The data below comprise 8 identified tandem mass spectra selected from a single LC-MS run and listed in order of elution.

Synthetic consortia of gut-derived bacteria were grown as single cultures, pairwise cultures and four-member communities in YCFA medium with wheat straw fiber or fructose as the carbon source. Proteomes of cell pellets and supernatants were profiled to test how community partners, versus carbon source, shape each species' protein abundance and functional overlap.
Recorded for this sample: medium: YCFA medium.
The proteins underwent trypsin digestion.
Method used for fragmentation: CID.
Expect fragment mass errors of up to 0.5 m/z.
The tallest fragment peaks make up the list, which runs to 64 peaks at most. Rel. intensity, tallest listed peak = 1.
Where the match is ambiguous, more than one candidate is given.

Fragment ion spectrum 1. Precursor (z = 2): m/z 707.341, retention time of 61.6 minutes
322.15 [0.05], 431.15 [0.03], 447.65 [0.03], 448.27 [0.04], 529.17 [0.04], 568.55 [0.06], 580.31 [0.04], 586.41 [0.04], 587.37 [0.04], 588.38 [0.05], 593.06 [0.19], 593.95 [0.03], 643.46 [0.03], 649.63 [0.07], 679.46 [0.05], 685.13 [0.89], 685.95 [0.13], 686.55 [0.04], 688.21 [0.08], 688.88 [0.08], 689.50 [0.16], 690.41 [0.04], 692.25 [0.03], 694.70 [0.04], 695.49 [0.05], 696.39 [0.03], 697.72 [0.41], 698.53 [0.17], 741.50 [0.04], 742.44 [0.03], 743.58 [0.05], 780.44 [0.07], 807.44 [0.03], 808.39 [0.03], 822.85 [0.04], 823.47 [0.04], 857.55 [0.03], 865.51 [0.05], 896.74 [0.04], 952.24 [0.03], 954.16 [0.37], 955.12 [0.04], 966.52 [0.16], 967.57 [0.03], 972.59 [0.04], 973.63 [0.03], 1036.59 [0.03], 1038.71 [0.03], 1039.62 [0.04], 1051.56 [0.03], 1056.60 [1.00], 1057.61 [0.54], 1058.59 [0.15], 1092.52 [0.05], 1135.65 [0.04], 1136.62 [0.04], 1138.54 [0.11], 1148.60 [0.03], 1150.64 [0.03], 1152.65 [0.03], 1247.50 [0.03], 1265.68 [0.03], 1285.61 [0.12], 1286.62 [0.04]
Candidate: KFGDWTVEEFR, 90%
Theoretical neutral mass: 1412.6725 Da
From protein: Phosphoglucomutase (SAMN02745229_04039, A0A1M6G7G0)
Assigned peaks:
322.15 [0.05] <y2>, 431.15 [0.03] <b4-NH3>, 447.65 [0.03] <n/a>, 448.27 [0.04] <b4>, 529.17 [0.04] <n/a>, 568.55 [0.06] <n/a>, 580.31 [0.04] <y4>, 586.41 [0.04] <n/a>, 587.37 [0.04] <n/a>, 588.38 [0.05] <n/a>, 593.06 [0.19] <n/a>, 593.95 [0.03] <n/a>, 643.46 [0.03] <y10 2+>, 649.63 [0.07] <n/a>, 679.46 [0.05] <y5>, 685.13 [0.89] <n/a>, 685.95 [0.13] <n/a>, 686.55 [0.04] <n/a>, 688.21 [0.08] <n/a>, 688.88 [0.08] <n/a>, 689.50 [0.16] <n/a>, 690.41 [0.04] <n/a>, 692.25 [0.03] <n/a>, 694.70 [0.04] <n/a>, 695.49 [0.05] <n/a>, 696.39 [0.03] <n/a>, 697.72 [0.41] <n/a>, 698.53 [0.17] <n/a>, 741.50 [0.04] <n/a>, 742.44 [0.03] <n/a>, 743.58 [0.05] <n/a>, 780.44 [0.07] <y6>, 807.44 [0.03] <n/a>, 808.39 [0.03] <n/a>, 822.85 [0.04] <n/a>, 823.47 [0.04] <n/a>, 857.55 [0.03] <n/a>, 865.51 [0.05] <n/a>, 896.74 [0.04] <n/a>, 952.24 [0.03] <n/a>, 954.16 [0.37] <n/a>, 955.12 [0.04] <n/a>, 966.52 [0.16] <y7>, 967.57 [0.03] <y7 isotope>, 972.59 [0.04] <n/a>, 973.63 [0.03] <n/a>, 1036.59 [0.03] <n/a>, 1038.71 [0.03] <n/a>, 1039.62 [0.04] <n/a>, 1051.56 [0.03] <n/a>, 1056.60 [1.00] <n/a>, 1057.61 [0.54] <n/a>, 1058.59 [0.15] <n/a>, 1092.52 [0.05] <b9>, 1135.65 [0.04] <n/a>, 1136.62 [0.04] <n/a>, 1138.54 [0.11] <y9>, 1148.60 [0.03] <n/a>, 1150.64 [0.03] <n/a>, 1152.65 [0.03] <n/a>, 1247.50 [0.03] <n/a>, 1265.68 [0.03] <n/a>, 1285.61 [0.12] <y10>, 1286.62 [0.04] <y10 isotope>

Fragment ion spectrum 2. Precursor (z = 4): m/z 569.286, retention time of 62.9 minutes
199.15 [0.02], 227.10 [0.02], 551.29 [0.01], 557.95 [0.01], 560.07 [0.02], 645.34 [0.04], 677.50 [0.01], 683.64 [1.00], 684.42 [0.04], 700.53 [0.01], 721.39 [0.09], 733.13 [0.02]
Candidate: LIDAMEHPEKPEYANFTIR, 90%
Theoretical neutral mass: 2273.1151 Da
From protein: Formate acetyltransferase (SAMN02745229_02783, A0A1M5ZWD1)
Assigned peaks:
199.15 [0.02] <a2>, 227.10 [0.02] <n/a>, 551.29 [0.01] <n/a>, 557.95 [0.01] <n/a>, 560.07 [0.02] <n/a>, 645.34 [0.04] <n/a>, 677.50 [0.01] <n/a>, 683.64 [1.00] <y17 3+>, 684.42 [0.04] <n/a>, 700.53 [0.01] <n/a>, 721.39 [0.09] <y6>, 733.13 [0.02] <n/a>

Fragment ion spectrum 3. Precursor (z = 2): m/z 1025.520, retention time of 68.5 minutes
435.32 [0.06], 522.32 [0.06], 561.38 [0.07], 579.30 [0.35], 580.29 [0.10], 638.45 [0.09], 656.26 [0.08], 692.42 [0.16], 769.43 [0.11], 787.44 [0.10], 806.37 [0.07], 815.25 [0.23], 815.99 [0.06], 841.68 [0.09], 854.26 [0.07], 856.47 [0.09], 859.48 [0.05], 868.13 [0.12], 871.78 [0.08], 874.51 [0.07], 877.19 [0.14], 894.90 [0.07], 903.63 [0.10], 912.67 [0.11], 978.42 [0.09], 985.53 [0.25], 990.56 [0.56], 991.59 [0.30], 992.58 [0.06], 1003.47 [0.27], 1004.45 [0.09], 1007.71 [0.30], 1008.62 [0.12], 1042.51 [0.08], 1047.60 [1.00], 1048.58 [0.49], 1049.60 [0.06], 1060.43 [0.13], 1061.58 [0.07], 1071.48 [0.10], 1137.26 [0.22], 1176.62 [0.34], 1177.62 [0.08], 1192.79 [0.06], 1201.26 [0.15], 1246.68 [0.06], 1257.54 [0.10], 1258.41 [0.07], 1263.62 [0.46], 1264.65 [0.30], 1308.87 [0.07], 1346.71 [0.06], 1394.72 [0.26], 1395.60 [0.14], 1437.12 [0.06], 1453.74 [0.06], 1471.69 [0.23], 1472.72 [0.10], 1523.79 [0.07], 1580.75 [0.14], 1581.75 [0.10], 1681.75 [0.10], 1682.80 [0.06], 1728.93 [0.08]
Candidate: LLAATGEMSEGPSNIGSIFR, 99%
Theoretical neutral mass: 2049.0201 Da
From protein: Oligopeptidase F (SAMN02745229_00304, A0A1M5QH76)
Assigned peaks:
435.32 [0.06] <y3>, 522.32 [0.06] <y4>, 561.38 [0.07] <y5-H2O>, 579.30 [0.35] <y5>, 580.29 [0.10] <y5 isotope>, 638.45 [0.09] <b7-H2O>, 656.26 [0.08] <b7>, 692.42 [0.16] <y6>, 769.43 [0.11] <b8-H2O>, 787.44 [0.10] <b8>, 806.37 [0.07] <y7>, 815.25 [0.23] <n/a>, 815.99 [0.06] <n/a>, 841.68 [0.09] <y16 2+>, 854.26 [0.07] <n/a>, 856.47 [0.09] <b9-H2O>, 859.48 [0.05] <n/a>, 868.13 [0.12] <y17-H2O 2+>, 871.78 [0.08] <n/a>, 874.51 [0.07] <b9>, 877.19 [0.14] <y17 2+>, 894.90 [0.07] <n/a>, 903.63 [0.10] <y18-H2O 2+>, 912.67 [0.11] <y18 2+>, 978.42 [0.09] <n/a>, 985.53 [0.25] <b10-H2O>, 990.56 [0.56] <y9>, 991.59 [0.30] <y9 isotope>, 992.58 [0.06] <n/a>, 1003.47 [0.27] <b10>, 1004.45 [0.09] <b10 isotope>, 1007.71 [0.30] <n/a>, 1008.62 [0.12] <n/a>, 1042.51 [0.08] <b11-H2O>, 1047.60 [1.00] <y10>, 1048.58 [0.49] <y10 isotope>, 1049.60 [0.06] <n/a>, 1060.43 [0.13] <b11>, 1061.58 [0.07] <b11 isotope>, 1071.48 [0.10] <n/a>, 1137.26 [0.22] <n/a>, 1176.62 [0.34] <y11>, 1177.62 [0.08] <y11 isotope>, 1192.79 [0.06] <n/a>, 1201.26 [0.15] <n/a>, 1246.68 [0.06] <y12-NH3>, 1257.54 [0.10] <n/a>, 1258.41 [0.07] <n/a>, 1263.62 [0.46] <y12>, 1264.65 [0.30] <y12 isotope>, 1308.87 [0.07] <n/a>, 1346.71 [0.06] <n/a>, 1394.72 [0.26] <y13>, 1395.60 [0.14] <y13 isotope>, 1437.12 [0.06] <n/a>, 1453.74 [0.06] <b15-H2O>, 1471.69 [0.23] <b15>, 1472.72 [0.10] <b15 isotope>, 1523.79 [0.07] <y14>, 1580.75 [0.14] <y15>, 1581.75 [0.10] <y15 isotope>, 1681.75 [0.10] <y16>, 1682.80 [0.06] <y16 isotope>, 1728.93 [0.08] <b18>

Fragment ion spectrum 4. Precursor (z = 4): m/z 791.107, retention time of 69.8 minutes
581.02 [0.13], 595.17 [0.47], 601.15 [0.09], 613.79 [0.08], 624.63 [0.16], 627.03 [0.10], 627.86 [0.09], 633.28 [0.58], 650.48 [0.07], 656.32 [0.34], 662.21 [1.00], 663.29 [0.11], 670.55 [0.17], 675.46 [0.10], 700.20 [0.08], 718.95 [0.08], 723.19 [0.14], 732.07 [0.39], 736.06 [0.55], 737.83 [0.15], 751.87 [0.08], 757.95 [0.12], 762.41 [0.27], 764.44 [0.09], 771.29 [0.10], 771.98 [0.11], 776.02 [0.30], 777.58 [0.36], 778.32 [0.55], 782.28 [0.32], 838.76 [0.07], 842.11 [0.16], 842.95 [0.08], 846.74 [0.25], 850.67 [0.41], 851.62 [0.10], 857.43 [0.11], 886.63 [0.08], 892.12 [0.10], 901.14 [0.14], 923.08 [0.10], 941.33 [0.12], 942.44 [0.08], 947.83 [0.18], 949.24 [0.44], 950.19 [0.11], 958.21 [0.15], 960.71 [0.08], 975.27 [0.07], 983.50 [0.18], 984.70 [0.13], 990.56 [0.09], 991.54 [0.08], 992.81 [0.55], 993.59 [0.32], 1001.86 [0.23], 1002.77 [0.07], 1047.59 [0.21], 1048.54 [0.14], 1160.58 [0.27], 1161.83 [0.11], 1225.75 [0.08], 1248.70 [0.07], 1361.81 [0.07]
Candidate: VPYEWSLDGISNTQTMNPASLGHDDEER, 99%
Theoretical neutral mass: 3160.4044 Da
From protein: Formate acetyltransferase (SAMN02745229_02783, A0A1M5ZWD1)
Assigned peaks:
581.02 [0.13] <n/a>, 595.17 [0.47] <n/a>, 601.15 [0.09] <y16 3+>, 613.79 [0.08] <n/a>, 624.63 [0.16] <n/a>, 627.03 [0.10] <n/a>, 627.86 [0.09] <n/a>, 633.28 [0.58] <n/a>, 650.48 [0.07] <n/a>, 656.32 [0.34] <n/a>, 662.21 [1.00] <n/a>, 663.29 [0.11] <n/a>, 670.55 [0.17] <y12 2+>, 675.46 [0.10] <b5>, 700.20 [0.08] <n/a>, 718.95 [0.08] <n/a>, 723.19 [0.14] <n/a>, 732.07 [0.39] <n/a>, 736.06 [0.55] <y13 2+>, 737.83 [0.15] <n/a>, 751.87 [0.08] <n/a>, 757.95 [0.12] <n/a>, 762.41 [0.27] <b6>, 764.44 [0.09] <n/a>, 771.29 [0.10] <n/a>, 771.98 [0.11] <n/a>, 776.02 [0.30] <n/a>, 777.58 [0.36] <n/a>, 778.32 [0.55] <n/a>, 782.28 [0.32] <n/a>, 838.76 [0.07] <n/a>, 842.11 [0.16] <n/a>, 842.95 [0.08] <n/a>, 846.74 [0.25] <b15 2+>, 850.67 [0.41] <y15 2+>, 851.62 [0.10] <n/a>, 857.43 [0.11] <y7>, 886.63 [0.08] <n/a>, 892.12 [0.10] <y24 3+ or y16-H2O 2+>, 901.14 [0.14] <y16 2+>, 923.08 [0.10] <n/a>, 941.33 [0.12] <n/a>, 942.44 [0.08] <n/a>, 947.83 [0.18] <n/a>, 949.24 [0.44] <n/a>, 950.19 [0.11] <n/a>, 958.21 [0.15] <y17 2+>, 960.71 [0.08] <n/a>, 975.27 [0.07] <n/a>, 983.50 [0.18] <n/a>, 984.70 [0.13] <n/a>, 990.56 [0.09] <b8>, 991.54 [0.08] <n/a>, 992.81 [0.55] <n/a>, 993.59 [0.32] <n/a>, 1001.86 [0.23] <y18 2+>, 1002.77 [0.07] <n/a>, 1047.59 [0.21] <b9>, 1048.54 [0.14] <b9 isotope>, 1160.58 [0.27] <b10>, 1161.83 [0.11] <n/a>, 1225.75 [0.08] <y11>, 1248.70 [0.07] <n/a>, 1361.81 [0.07] <b12>

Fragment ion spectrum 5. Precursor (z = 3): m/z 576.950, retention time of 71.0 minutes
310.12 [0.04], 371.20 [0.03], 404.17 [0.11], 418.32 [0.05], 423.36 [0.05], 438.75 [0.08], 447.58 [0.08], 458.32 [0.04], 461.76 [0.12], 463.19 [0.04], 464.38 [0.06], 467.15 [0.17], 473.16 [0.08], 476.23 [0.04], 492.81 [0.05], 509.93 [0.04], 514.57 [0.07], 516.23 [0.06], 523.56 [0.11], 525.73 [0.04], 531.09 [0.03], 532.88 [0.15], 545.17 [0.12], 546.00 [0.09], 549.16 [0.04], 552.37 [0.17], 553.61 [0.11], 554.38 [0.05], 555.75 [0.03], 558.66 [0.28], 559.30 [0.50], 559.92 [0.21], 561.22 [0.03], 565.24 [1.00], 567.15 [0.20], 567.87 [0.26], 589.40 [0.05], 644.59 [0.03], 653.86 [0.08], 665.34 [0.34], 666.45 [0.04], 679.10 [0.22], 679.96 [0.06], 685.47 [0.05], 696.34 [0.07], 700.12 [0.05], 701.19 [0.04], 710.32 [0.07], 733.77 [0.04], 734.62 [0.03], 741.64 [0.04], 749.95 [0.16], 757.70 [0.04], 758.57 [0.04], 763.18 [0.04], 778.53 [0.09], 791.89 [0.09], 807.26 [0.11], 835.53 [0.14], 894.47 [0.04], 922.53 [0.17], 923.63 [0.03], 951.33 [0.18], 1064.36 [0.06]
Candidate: DPSTDYQSGLLELYK, 99%
Theoretical neutral mass: 1727.8254 Da
From protein: DNA-directed RNA polymerase subunit beta (rpoB, A0A1M5ZRY5)
Assigned peaks:
310.12 [0.04] <y2>, 371.20 [0.03] <n/a>, 404.17 [0.11] <b7 2+>, 418.32 [0.05] <y7 2+>, 423.36 [0.05] <y3>, 438.75 [0.08] <b8-H2O 2+>, 447.58 [0.08] <b8 2+>, 458.32 [0.04] <n/a>, 461.76 [0.12] <y8 2+>, 463.19 [0.04] <n/a>, 464.38 [0.06] <n/a>, 467.15 [0.17] <b9-H2O 2+>, 473.16 [0.08] <n/a>, 476.23 [0.04] <b9 2+>, 492.81 [0.05] <n/a>, 509.93 [0.04] <n/a>, 514.57 [0.07] <n/a>, 516.23 [0.06] <b5>, 523.56 [0.11] <n/a>, 525.73 [0.04] <y9 2+>, 531.09 [0.03] <n/a>, 532.88 [0.15] <b10 2+>, 545.17 [0.12] <n/a>, 546.00 [0.09] <n/a>, 549.16 [0.04] <n/a>, 552.37 [0.17] <y4>, 553.61 [0.11] <n/a>, 554.38 [0.05] <n/a>, 555.75 [0.03] <n/a>, 558.66 [0.28] <n/a>, 559.30 [0.50] <n/a>, 559.92 [0.21] <n/a>, 561.22 [0.03] <n/a>, 565.24 [1.00] <n/a>, 567.15 [0.20] <n/a>, 567.87 [0.26] <n/a>, 589.40 [0.05] <b11 2+>, 644.59 [0.03] <n/a>, 653.86 [0.08] <b12 2+>, 665.34 [0.34] <y5>, 666.45 [0.04] <y5 isotope>, 679.10 [0.22] <b6>, 679.96 [0.06] <b6 isotope>, 685.47 [0.05] <n/a>, 696.34 [0.07] <n/a>, 700.12 [0.05] <n/a>, 701.19 [0.04] <n/a>, 710.32 [0.07] <b13 2+>, 733.77 [0.04] <n/a>, 734.62 [0.03] <n/a>, 741.64 [0.04] <n/a>, 749.95 [0.16] <y13-H2O 2+>, 757.70 [0.04] <n/a>, 758.57 [0.04] <n/a>, 763.18 [0.04] <n/a>, 778.53 [0.09] <y6>, 791.89 [0.09] <b14 2+>, 807.26 [0.11] <b7>, 835.53 [0.14] <y7>, 894.47 [0.04] <b8>, 922.53 [0.17] <y8>, 923.63 [0.03] <y8 isotope>, 951.33 [0.18] <b9>, 1064.36 [0.06] <b10>

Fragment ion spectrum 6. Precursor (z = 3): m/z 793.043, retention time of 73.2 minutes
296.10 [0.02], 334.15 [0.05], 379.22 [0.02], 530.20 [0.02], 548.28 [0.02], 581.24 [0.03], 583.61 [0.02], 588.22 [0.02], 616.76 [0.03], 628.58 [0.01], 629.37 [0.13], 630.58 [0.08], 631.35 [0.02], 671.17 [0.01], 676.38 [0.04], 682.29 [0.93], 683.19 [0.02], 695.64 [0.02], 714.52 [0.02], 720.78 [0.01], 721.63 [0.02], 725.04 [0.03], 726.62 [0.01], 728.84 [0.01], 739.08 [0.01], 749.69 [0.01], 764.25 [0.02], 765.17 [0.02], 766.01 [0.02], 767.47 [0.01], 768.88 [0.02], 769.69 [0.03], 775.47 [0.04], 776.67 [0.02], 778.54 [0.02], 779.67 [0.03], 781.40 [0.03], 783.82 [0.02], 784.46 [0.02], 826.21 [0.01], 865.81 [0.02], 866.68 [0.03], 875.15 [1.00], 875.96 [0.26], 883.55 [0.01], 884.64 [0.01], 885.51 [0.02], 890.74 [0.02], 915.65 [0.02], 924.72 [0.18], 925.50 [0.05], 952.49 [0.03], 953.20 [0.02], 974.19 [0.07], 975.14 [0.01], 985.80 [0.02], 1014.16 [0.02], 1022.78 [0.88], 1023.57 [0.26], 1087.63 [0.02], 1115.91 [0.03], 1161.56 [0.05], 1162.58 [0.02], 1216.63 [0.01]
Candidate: FGEPVVPDFEVPYHTDIMER, 99%
Theoretical neutral mass: 2376.1096 Da
From protein: Serine--tRNA ligase (SAMN02745229_03293, A0A1M6C6Y1)
Assigned peaks:
296.10 [0.02] <n/a>, 334.15 [0.05] <b3>, 379.22 [0.02] <n/a>, 530.20 [0.02] <n/a>, 548.28 [0.02] <n/a>, 581.24 [0.03] <y9 2+>, 583.61 [0.02] <n/a>, 588.22 [0.02] <n/a>, 616.76 [0.03] <y15 3+>, 628.58 [0.01] <n/a>, 629.37 [0.13] <b6>, 630.58 [0.08] <n/a>, 631.35 [0.02] <n/a>, 671.17 [0.01] <n/a>, 676.38 [0.04] <n/a>, 682.29 [0.93] <y17 3+>, 683.19 [0.02] <n/a>, 695.64 [0.02] <y11 2+>, 714.52 [0.02] <n/a>, 720.78 [0.01] <n/a>, 721.63 [0.02] <n/a>, 725.04 [0.03] <n/a>, 726.62 [0.01] <n/a>, 728.84 [0.01] <n/a>, 739.08 [0.01] <n/a>, 749.69 [0.01] <n/a>, 764.25 [0.02] <n/a>, 765.17 [0.02] <n/a>, 766.01 [0.02] <n/a>, 767.47 [0.01] <n/a>, 768.88 [0.02] <y12 2+>, 769.69 [0.03] <n/a>, 775.47 [0.04] <n/a>, 776.67 [0.02] <n/a>, 778.54 [0.02] <n/a>, 779.67 [0.03] <n/a>, 781.40 [0.03] <n/a>, 783.82 [0.02] <n/a>, 784.46 [0.02] <n/a>, 826.21 [0.01] <n/a>, 865.81 [0.02] <n/a>, 866.68 [0.03] <n/a>, 875.15 [1.00] <y14 2+>, 875.96 [0.26] <n/a>, 883.55 [0.01] <n/a>, 884.64 [0.01] <n/a>, 885.51 [0.02] <n/a>, 890.74 [0.02] <n/a>, 915.65 [0.02] <n/a>, 924.72 [0.18] <y15 2+>, 925.50 [0.05] <n/a>, 952.49 [0.03] <n/a>, 953.20 [0.02] <n/a>, 974.19 [0.07] <y16 2+>, 975.14 [0.01] <n/a>, 985.80 [0.02] <n/a>, 1014.16 [0.02] <n/a>, 1022.78 [0.88] <y17 2+>, 1023.57 [0.26] <n/a>, 1087.63 [0.02] <n/a>, 1115.91 [0.03] <y19 2+>, 1161.56 [0.05] <y9>, 1162.58 [0.02] <y9 isotope>, 1216.63 [0.01] <n/a>

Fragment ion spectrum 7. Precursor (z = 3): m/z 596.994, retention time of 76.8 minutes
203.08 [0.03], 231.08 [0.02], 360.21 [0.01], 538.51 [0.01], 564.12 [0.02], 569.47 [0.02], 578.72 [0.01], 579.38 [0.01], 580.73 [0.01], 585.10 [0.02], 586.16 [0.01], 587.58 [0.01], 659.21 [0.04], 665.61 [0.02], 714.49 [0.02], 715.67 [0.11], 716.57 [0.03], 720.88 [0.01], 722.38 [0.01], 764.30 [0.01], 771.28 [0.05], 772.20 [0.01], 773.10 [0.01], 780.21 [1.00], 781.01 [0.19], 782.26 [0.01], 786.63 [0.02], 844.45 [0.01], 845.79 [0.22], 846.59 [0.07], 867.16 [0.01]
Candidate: VMELDTEKEIVELLK, 90%
Theoretical neutral mass: 1787.9591 Da
From protein: Phosphoenolpyruvate-protein phosphotransferase (SAMN02745229_00590, A0A1M5TQV7)
Assigned peaks:
203.08 [0.03] <a2>, 231.08 [0.02] <b2>, 360.21 [0.01] <n/a>, 538.51 [0.01] <n/a>, 564.12 [0.02] <y14 3+>, 569.47 [0.02] <n/a>, 578.72 [0.01] <n/a>, 579.38 [0.01] <n/a>, 580.73 [0.01] <n/a>, 585.10 [0.02] <n/a>, 586.16 [0.01] <n/a>, 587.58 [0.01] <n/a>, 659.21 [0.04] <y11 2+>, 665.61 [0.02] <n/a>, 714.49 [0.02] <y6>, 715.67 [0.11] <y12 2+>, 716.57 [0.03] <n/a>, 720.88 [0.01] <n/a>, 722.38 [0.01] <n/a>, 764.30 [0.01] <n/a>, 771.28 [0.05] <n/a>, 772.20 [0.01] <n/a>, 773.10 [0.01] <n/a>, 780.21 [1.00] <y13 2+>, 781.01 [0.19] <n/a>, 782.26 [0.01] <n/a>, 786.63 [0.02] <n/a>, 844.45 [0.01] <n/a>, 845.79 [0.22] <y14 2+>, 846.59 [0.07] <n/a>, 867.16 [0.01] <n/a>

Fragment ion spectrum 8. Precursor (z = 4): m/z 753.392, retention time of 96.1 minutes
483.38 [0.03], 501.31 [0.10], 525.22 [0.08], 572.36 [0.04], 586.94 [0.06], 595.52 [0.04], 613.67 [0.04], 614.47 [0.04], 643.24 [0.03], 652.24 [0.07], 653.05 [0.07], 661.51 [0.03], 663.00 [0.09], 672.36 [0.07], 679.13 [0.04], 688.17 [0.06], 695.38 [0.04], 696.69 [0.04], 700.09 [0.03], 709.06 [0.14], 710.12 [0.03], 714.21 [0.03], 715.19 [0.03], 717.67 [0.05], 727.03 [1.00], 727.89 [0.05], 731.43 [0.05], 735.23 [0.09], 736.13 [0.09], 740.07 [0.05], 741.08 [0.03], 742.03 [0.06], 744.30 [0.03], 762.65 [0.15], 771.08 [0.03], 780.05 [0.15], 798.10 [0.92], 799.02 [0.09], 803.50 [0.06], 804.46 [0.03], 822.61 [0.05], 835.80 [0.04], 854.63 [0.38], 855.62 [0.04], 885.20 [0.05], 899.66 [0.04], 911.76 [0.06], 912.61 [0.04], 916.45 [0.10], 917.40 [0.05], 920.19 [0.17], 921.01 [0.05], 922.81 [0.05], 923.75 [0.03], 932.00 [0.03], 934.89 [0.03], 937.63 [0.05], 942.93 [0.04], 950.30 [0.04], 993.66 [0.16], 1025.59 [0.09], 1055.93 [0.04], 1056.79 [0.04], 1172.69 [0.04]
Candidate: SLDGKPSNLLFMIAAPDGAADTHLEVLSK, 90%
Theoretical neutral mass: 3009.5481 Da
From protein: PTS system, fructose-specific IIC component (SAMN02745229_00588, A0A1M5TQ28)
Assigned peaks:
483.38 [0.03] <n/a>, 501.31 [0.10] <b5>, 525.22 [0.08] <n/a>, 572.36 [0.04] <n/a>, 586.94 [0.06] <n/a>, 595.52 [0.04] <n/a>, 613.67 [0.04] <n/a>, 614.47 [0.04] <n/a>, 643.24 [0.03] <n/a>, 652.24 [0.07] <n/a>, 653.05 [0.07] <n/a>, 661.51 [0.03] <n/a>, 663.00 [0.09] <y19 3+>, 672.36 [0.07] <n/a>, 679.13 [0.04] <n/a>, 688.17 [0.06] <n/a>, 695.38 [0.04] <n/a>, 696.69 [0.04] <n/a>, 700.09 [0.03] <n/a>, 709.06 [0.14] <b13 2+>, 710.12 [0.03] <n/a>, 714.21 [0.03] <n/a>, 715.19 [0.03] <n/a>, 717.67 [0.05] <n/a>, 727.03 [1.00] <y14 2+>, 727.89 [0.05] <n/a>, 731.43 [0.05] <n/a>, 735.23 [0.09] <b14-H2O 2+>, 736.13 [0.09] <n/a>, 740.07 [0.05] <n/a>, 741.08 [0.03] <n/a>, 742.03 [0.06] <n/a>, 744.30 [0.03] <n/a>, 762.65 [0.15] <y15 2+>, 771.08 [0.03] <n/a>, 780.05 [0.15] <b15 2+>, 798.10 [0.92] <y16 2+>, 799.02 [0.09] <n/a>, 803.50 [0.06] <n/a>, 804.46 [0.03] <n/a>, 822.61 [0.05] <n/a>, 835.80 [0.04] <n/a>, 854.63 [0.38] <y17 2+>, 855.62 [0.04] <n/a>, 885.20 [0.05] <n/a>, 899.66 [0.04] <n/a>, 911.76 [0.06] <n/a>, 912.61 [0.04] <n/a>, 916.45 [0.10] <n/a>, 917.40 [0.05] <n/a>, 920.19 [0.17] <y18 2+>, 921.01 [0.05] <n/a>, 922.81 [0.05] <n/a>, 923.75 [0.03] <n/a>, 932.00 [0.03] <n/a>, 934.89 [0.03] <n/a>, 937.63 [0.05] <n/a>, 942.93 [0.04] <n/a>, 950.30 [0.04] <n/a>, 993.66 [0.16] <y19 2+>, 1025.59 [0.09] <b10>, 1055.93 [0.04] <n/a>, 1056.79 [0.04] <n/a>, 1172.69 [0.04] <b11>